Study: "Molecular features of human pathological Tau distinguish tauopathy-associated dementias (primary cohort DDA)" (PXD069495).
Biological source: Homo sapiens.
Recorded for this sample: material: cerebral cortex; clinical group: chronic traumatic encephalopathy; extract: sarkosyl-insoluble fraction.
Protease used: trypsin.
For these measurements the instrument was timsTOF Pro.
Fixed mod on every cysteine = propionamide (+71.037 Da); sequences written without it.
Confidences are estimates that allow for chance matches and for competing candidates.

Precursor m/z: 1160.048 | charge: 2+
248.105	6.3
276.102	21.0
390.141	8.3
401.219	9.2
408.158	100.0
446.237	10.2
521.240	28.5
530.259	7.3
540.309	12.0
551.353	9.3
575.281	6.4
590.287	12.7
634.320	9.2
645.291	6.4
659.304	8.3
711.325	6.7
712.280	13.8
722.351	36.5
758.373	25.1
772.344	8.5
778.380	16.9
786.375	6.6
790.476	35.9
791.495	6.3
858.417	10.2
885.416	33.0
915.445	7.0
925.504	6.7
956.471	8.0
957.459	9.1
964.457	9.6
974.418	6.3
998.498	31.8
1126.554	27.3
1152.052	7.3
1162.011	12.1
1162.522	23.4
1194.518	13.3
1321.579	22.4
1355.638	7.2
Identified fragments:
- int. CT-CO, 248.105
- int. CT, 276.102
- y3-H2O, 390.141
- int. LIC, 401.219
- y3, 408.158
- b4, 446.237
- y4, 521.240
- b5, 575.281
- y5, 634.320
- b6, 722.351
- y7, 778.380
- b7, 885.416
- y8, 964.457
- b8, 998.498
- b9, 1126.554
- y12, 1321.579
- b12, 1355.638
Top candidate: LGFQEFYIQGGDWGSLICTN, confident
Molecular formula: C106H151N25O32S
Calculated mass: 2318.0678 Da
Matched intensity: 59%
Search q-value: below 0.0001
From protein: Epoxide hydrolase 1 (EPHX1, P07099)